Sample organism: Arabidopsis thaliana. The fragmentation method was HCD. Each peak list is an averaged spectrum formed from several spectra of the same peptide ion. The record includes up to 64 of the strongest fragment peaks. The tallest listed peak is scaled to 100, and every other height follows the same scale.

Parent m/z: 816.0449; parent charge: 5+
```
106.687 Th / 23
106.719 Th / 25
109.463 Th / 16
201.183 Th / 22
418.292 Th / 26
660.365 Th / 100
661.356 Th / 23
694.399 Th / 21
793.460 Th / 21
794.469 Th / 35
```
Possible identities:
- [+304.2054]-LFEVFASGK[+304.2054]PVQFTAESLAPEFNNAIPSSLTR: 60%
- something unlisted: 40%
Annotation: b1 (418.292) | y6 (660.365) | b3 (694.399) | b4 (793.460) | b9(2+) (794.469)